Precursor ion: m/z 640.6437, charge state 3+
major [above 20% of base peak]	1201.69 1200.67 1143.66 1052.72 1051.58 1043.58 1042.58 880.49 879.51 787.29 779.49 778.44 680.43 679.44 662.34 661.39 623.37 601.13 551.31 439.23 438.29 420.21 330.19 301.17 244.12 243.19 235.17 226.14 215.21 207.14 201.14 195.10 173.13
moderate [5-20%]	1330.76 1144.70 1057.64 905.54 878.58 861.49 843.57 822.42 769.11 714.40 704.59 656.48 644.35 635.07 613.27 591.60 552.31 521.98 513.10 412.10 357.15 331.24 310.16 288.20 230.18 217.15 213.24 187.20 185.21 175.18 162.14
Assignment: FSIENEGTYTVQIHD[-18.0106]GK (prob. 0.90)
PTMs: dehydration on D15
Molecular formula: C85H126N22O29
Calculated mass: 1918.9061 Da
Cleavages seen: 11 of 16
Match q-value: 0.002
Order not fixed by the main ion series: F1-S2, E4-E6, D15-K17
Ions assigned:
301.17 y3
438.29 y4
551.31 y5
679.44 y6
778.44 y7
879.51 y8
1042.58 y9
521.98 y9++
1143.66 y10
1200.67 y11
601.13 y11++
787.29 y14++
843.57 y15++
235.17 b2
187.20 y2-NH3
420.21 y4-H2O
661.39 y6-H2O
662.34 y6-NH3
656.48 y12-H2O++
217.15 b2-H2O
330.19 b3-H2O
207.14 a2
861.49 y8-H2O or b8-NH3
635.07 precursor-H2O+++
439.23 y4 isotope
552.31 y5 isotope
680.43 y6 isotope
779.49 y7 isotope
880.49 y8 isotope
1043.58 y9 isotope
1144.70 y10 isotope
1201.69 y11 isotope

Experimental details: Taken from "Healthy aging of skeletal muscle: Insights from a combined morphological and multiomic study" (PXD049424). The sample comes from Homo sapiens. The sample: material: skeletal muscle biopsy; clinical group: healthy (no neuromuscular disorder); extract: whole tissue protein lysate, tryptic digest. Digested with trypsin. Which instrument and fragmentation? Orbitrap Fusion Lumos and HCD. MS2 resolution: low (0.5 m/z tolerance).